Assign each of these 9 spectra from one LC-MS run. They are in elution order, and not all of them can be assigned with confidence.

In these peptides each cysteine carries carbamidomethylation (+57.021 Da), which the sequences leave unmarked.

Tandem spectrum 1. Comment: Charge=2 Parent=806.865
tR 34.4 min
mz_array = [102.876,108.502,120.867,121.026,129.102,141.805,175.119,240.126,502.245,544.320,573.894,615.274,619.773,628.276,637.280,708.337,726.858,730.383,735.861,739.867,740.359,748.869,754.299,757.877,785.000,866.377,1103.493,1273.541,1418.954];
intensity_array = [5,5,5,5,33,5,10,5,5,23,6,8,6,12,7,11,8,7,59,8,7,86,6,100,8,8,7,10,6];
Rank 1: KLTS(+79.97)DEEGEPSGKR
Confidence in the match: 75%
Other possibilities: KLT(+79.97)SDEEGEPSGKR, 15%
Protein: RNA polymerase-associated protein LEO1 (LEO1, Q8WVC0)
Identified fragments for the leading candidate: y1 175.12; y5 544.32; y12-H3PO4^2 637.28; y7 730.38; b6 754.30; p-H3PO4^2 757.88; y10 1103.49

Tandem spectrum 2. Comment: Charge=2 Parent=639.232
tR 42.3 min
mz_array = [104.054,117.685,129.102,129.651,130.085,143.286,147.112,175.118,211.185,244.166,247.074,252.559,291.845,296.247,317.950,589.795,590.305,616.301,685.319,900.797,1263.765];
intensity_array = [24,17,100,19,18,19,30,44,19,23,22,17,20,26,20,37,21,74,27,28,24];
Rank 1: MDM(+15.99)TS(+79.97)PEQSR
Confidence in the match: 90%
Modifications: oxidation on M3 and phosphorylation on S5 | Matched intensity: 30% | Backbone bonds with an ion: 3 of 9 | Protein: Chromosome alignment-maintaining phosphoprotein 1 (CHAMP1, Q96JM3)
Identified fragments: imm M 104.05; y1 175.12; b2 247.07; y5 616.30; y6-H3PO4 685.32

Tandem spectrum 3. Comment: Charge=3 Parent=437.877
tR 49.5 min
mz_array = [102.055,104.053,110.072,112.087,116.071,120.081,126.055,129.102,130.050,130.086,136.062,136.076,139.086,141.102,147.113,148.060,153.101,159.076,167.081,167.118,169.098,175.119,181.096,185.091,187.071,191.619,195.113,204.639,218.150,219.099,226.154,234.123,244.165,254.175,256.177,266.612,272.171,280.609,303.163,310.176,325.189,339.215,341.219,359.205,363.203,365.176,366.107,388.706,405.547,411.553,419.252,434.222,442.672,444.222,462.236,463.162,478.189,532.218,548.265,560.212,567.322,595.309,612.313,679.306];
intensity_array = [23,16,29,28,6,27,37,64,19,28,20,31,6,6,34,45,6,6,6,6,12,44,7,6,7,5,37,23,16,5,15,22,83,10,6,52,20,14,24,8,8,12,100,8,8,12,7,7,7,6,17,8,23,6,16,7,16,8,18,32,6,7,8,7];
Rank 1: VRT(+79.97)PVMNSEAK
Confidence in the match: 90%
Modifications: phosphorylation on T3 | Matched intensity: 22% | Backbone bonds with an ion: 7 of 10 | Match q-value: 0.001 | Protein: WD repeat-containing protein 43 (WDR43, Q15061)
Identified fragments: imm E 102.06; imm M 104.05; imm R-NH3 112.09; y1-H2O 129.10; y1-NH3 130.09; y1 147.11; y2 218.15; b3^2 219.10; b2 256.18; b3-H3PO4 339.22; y4 434.22; y5 548.27; y6 679.31

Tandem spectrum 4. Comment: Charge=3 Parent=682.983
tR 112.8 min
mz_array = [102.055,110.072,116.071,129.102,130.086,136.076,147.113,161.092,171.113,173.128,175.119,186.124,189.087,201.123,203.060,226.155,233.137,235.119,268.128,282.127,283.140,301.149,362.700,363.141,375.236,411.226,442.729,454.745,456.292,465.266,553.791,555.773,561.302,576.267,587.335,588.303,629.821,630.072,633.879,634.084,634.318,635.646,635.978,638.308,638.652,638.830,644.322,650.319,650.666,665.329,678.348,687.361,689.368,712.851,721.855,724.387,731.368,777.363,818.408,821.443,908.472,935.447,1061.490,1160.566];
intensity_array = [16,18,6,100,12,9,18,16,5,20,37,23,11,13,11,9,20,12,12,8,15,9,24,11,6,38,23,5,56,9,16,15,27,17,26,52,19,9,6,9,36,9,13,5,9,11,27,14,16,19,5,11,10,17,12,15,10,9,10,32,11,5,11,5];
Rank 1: TSDGKSPTS(+79.97)PTSPHMPALR
Confidence in the match: 95%
Modifications: phosphorylation on S9 | Matched intensity: 38% | Backbone bonds with an ion: 9 of 18 | Protein: Transcription factor SOX-5 (SOX5, P35711)
Identified fragments: imm H 110.07; a2 161.09; y1 175.12; b2 189.09; int DGK 301.15; y6^2 362.70; y7^2 411.23; y8^2 454.75; y4 456.29; y10^2 553.79; b6 576.27; y5 587.34; y11-H3PO4^2 588.30; y12-H3PO4^2 638.83; p-H3PO4^3 650.32; y13-H3PO4^2 687.36; y6 724.39; y7 821.44; y8 908.47

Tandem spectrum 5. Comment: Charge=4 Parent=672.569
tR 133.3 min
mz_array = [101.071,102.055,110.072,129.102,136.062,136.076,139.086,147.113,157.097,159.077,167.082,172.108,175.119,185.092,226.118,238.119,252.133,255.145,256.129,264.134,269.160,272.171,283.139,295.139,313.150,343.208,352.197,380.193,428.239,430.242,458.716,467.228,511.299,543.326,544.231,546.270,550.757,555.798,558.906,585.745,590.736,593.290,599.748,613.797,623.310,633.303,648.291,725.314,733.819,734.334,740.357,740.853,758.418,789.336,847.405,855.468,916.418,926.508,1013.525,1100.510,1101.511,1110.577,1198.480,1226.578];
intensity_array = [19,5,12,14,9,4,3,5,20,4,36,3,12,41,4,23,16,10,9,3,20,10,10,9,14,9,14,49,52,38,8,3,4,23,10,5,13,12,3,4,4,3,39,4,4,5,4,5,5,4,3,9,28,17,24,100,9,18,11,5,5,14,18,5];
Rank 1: SPS(+79.97)PPTQHTGQPPGQPSAPSQLSAPR
Confidence in the match: 60%
Other possibilities: SPSPPTQHT(+79.97)GQPPGQPSAPSQLSAPR, 20%; SPSPPT(+79.97)QHTGQPPGQPSAPSQLSAPR, 15%; S(+79.97)PSPPTQHTGQPPGQPSAPSQLSAPR, 5%
Protein: Rho GTPase-activating protein 17 (ARHGAP17, Q68EM7)
Identified fragments for the leading candidate: imm Q 101.07; imm H 110.07; a2 157.10; int TG 159.08; b2-H2O 167.08; y3^2 172.11; y1 175.12; b2 185.09; int QP 226.12; int PSA-H2O 238.12; int PPG 252.13; y2-NH3 255.15; int PSA 256.13; y2 272.17; int GQP 283.14; int QPS-H2O 295.14; int QPS 313.15; y3 343.21; int GQPP 380.19; y8^2 428.24; y4 430.24; int PGQPS 467.23; y5 543.33; b11-H3PO4^2 550.76; y11^2 555.80; b11-H2O^2 590.74; b11^2 599.75; b14^2 725.31; b15-H3PO4^2 740.36; y7 758.42; b15^2 789.34; y8 855.47; y9 926.51; y10 1013.53; b11-H3PO4 1100.51; b11-H3PO4 isotope 1101.51; y11 1110.58; b11 1198.48

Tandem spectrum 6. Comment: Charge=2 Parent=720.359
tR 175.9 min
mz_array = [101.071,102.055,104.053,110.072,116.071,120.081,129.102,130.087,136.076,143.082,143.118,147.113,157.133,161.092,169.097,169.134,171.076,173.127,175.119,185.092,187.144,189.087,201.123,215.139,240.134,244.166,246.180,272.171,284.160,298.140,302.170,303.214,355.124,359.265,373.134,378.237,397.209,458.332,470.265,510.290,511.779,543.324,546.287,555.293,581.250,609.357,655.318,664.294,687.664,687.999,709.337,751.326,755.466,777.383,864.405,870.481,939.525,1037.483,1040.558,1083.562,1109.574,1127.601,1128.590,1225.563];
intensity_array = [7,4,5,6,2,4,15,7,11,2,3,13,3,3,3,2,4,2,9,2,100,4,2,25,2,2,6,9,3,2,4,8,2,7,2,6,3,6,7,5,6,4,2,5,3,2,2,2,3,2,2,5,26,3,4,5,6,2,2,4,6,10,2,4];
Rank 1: TISTS(+79.97)DPAEVLVK
Confidence in the match: 98%
Modifications: phosphorylation on S5 | Matched intensity: 68% | Backbone bonds with an ion: 9 of 12 | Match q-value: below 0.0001 | Protein: Protein LYRIC (MTDH, Q86UE4)
Identified fragments: imm E 102.06; y1-H2O 129.10; y1-NH3 130.09; y1 147.11; int ST-CO 161.09; int PA 169.10; int ST-H2O 171.08; int IS-CO 173.13; a2 187.14; int ST 189.09; int IS 201.12; b2 215.14; y2 246.18; b3-H2O 284.16; int PAE 298.14; b3 302.17; y3 359.27; y7^2 378.24; int PAEV 397.21; y4 458.33; y9-H3PO4^2 470.27; int PAEVL 510.29; int PAEVLV 609.36; y7 755.47; y8 870.48; y9-H3PO4 939.53; y9 1037.48; y10-H3PO4 1040.56; y11-H3PO4 1127.60; y11 1225.56

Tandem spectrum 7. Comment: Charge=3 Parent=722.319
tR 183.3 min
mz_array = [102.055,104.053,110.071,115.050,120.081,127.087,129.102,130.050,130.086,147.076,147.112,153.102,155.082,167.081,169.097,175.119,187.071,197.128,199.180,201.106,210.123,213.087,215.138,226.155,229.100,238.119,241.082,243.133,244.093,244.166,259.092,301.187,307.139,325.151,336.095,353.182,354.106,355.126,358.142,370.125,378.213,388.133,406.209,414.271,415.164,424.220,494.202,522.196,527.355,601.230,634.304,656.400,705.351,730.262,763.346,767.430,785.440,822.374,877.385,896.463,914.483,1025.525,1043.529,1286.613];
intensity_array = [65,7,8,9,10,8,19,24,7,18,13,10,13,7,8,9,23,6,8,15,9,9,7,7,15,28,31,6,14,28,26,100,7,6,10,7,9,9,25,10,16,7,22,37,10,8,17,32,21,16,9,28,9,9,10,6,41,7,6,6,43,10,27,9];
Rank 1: VSS(+79.97)PAPMEGGEEEEELLGPK
Confidence in the match: 70%
Other possibilities: VS(+79.97)SPAPMEGGEEEEELLGPK, 30%
Protein: AT-rich interactive domain-containing protein 1A (ARID1A, O14497)
Identified fragments for the leading candidate: imm E 102.06; imm M 104.05; int GG 115.05; int GP-CO 127.09; y1-H2O 129.10; y1-NH3 130.09; y1 147.11; int GP 155.08; b2-H2O 169.10; int EG 187.07; int PM-CO 201.11; int EL-CO 215.14; y2-H2O 226.16; int PM 229.10; int EE-H2O 241.08; int EL 243.13; int EGG 244.09; y2 244.17; int EE 259.09; y3 301.19; b3-H2O 336.10; b4-H3PO4 353.18; b3 354.11; int PME 358.14; int EEE-H2O 370.13; int EEE 388.13; y4 414.27; int PMEG 415.16; b5-H3PO4 424.22; a5 494.20; b5 522.20; y5 527.36; int PMEGGE 601.23; y6 656.40; y7-H2O 767.43; y7 785.44; y15^2 822.37; y8 914.48; y9-H2O 1025.53; y9 1043.53; y12 1286.61

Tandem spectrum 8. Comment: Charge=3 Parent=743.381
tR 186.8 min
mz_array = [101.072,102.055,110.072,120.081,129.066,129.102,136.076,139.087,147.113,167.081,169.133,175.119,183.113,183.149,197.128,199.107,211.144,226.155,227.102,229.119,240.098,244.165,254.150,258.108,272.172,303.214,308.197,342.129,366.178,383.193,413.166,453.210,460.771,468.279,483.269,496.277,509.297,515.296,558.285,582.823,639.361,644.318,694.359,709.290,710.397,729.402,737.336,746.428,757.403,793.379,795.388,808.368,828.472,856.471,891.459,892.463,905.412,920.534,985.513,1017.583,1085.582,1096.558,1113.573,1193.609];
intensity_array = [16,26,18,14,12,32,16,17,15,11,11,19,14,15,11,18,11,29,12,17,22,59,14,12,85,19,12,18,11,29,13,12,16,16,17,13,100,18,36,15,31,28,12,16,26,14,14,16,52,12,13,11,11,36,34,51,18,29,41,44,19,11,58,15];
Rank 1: MRDAGLLVEQPPLAGVAAS(+79.97)PR
Confidence in the match: 99%
Modifications: phosphorylation on S19 | Matched intensity: 56% | Backbone bonds with an ion: 9 of 20 | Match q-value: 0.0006 | Protein: Nuclear factor of activated T-cells, cytoplasmic 2 (NFATC2, Q13469)
Identified fragments: imm Q 101.07; imm E 102.06; int AG 129.07; y1 175.12; int PL-CO 183.15; int PL 211.14; int VE 229.12; int EQ-H2O 240.10; int EQ 258.11; y2 272.17; int PPL 308.20; y10-H3PO4^2 460.77; y5-H3PO4 483.27; y11-H3PO4^2 509.30; y11^2 558.29; y7-H3PO4 639.36; b6 644.32; y8-H3PO4 710.40; y7 737.34; b7 757.40; y8 808.37; a8 828.47; b8 856.47; y10-H3PO4 920.53; b9 985.51; y11-H3PO4 1017.58; a10 1085.58; b10 1113.57; b11-NH3 1193.61

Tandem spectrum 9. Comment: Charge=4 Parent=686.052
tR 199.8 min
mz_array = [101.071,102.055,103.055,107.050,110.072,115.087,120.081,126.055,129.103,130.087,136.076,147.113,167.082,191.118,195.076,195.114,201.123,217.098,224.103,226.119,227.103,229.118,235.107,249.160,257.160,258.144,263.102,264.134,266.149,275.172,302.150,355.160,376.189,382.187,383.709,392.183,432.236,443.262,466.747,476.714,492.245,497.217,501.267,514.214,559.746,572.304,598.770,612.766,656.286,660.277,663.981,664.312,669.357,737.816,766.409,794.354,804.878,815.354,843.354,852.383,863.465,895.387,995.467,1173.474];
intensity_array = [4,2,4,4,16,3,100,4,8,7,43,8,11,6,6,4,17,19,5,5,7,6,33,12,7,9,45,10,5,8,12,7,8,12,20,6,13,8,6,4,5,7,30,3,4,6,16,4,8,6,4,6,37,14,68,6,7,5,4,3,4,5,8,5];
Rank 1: FDIYDPFHPTDEAYS(+79.97)PPPAPEQK
Confidence in the match: 98%
Modifications: phosphorylation on S15 | Matched intensity: 74% | Backbone bonds with an ion: 9 of 22 | Protein: Splicing factor, arginine/serine-rich 19 (SCAF1, Q9H7N4)
Identified fragments: imm Q 101.07; imm E 102.06; imm H 110.07; imm F 120.08; y1-H2O 129.10; y1-NH3 130.09; imm Y 136.08; y1 147.11; int PP 195.11; int DI-CO 201.12; int PE 227.10; int DI 229.12; a2 235.11; y2-H2O 257.16; y2-NH3 258.14; b2 263.10; int PPA 266.15; y2 275.17; int PEQ 355.16; b3 376.19; int PFH 382.19; y7^2 383.71; int DIY 392.18; y8^2 432.24; y9-H3PO4^2 466.75; int PPAPE 492.25; int DPFH 497.22; y4 501.27; int PTDEA 514.21; y5 572.30; y6 669.36; y7 766.41; y15-H3PO4^2 804.88; y8 863.47; y18-H3PO4^2 995.47

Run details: In terms of species, the sample is from Homo sapiens. Sample conditions: health: multiple myeloma; strain: AMO-1; extract: phosphopeptide enrichment (Fe3+-IMAC). The enzyme used for digestion was trypsin. Spectra from Q Exactive Plus, fragmentation method HCD.